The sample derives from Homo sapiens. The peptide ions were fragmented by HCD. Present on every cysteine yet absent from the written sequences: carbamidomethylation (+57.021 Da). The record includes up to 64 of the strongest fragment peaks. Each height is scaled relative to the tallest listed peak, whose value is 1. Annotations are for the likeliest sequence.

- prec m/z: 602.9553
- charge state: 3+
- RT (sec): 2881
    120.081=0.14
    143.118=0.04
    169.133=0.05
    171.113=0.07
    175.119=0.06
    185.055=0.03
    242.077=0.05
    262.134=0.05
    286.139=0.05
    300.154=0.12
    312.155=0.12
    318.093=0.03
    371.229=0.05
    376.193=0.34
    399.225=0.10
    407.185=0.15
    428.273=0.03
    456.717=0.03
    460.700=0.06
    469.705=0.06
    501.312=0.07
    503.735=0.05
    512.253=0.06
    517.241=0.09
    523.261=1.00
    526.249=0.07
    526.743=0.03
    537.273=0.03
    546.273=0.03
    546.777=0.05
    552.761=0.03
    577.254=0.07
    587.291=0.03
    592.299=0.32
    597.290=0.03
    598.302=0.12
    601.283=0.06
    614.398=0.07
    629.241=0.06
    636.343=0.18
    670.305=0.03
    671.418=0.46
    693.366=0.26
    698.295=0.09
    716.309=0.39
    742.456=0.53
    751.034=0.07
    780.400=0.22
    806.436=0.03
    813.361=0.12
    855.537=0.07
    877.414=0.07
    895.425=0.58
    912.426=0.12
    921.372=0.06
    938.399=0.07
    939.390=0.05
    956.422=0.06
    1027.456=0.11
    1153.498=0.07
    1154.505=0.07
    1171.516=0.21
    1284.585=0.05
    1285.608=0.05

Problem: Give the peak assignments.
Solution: 175.119: y1+ | 376.193: y3+ | 523.261: y4+ | 262.134: y4++ | 636.343: y5+ | 693.366: y6+ | 780.400: y7+ | 895.425: y8+ | 546.273: y10++ | 171.113: b2+ | 300.154: b3+ | 399.225: b4+ | 601.283: b6+ | 716.309: b7+ | 813.361: b8+ | 912.426: b9+ | 1027.456: b10+ | 1171.516: b12+ | 1284.585: b13+ | 877.414: y8-H2O+ | 537.273: y10-H2O++ | 698.295: b7-H2O+ | 1153.498: b12-H2O+ | 143.118: a2+ | 371.229: a4+ | 286.139: int GEV | 312.155: int DPV | 318.093: int SDD | 120.081: imm F | 1154.505: b12-H2O+ isotope

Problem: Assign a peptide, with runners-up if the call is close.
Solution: IGEVSDDPVDSGLFSNR
How sure: 0.99
Alternative assignments: nothing close

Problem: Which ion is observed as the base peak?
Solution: m/z 523.261 is identified as y4+, representing the last 4 residues (FSNR), charge 1+.

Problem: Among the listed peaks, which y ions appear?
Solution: y1, y3, y4, y5, y6, y7, y8 and y10.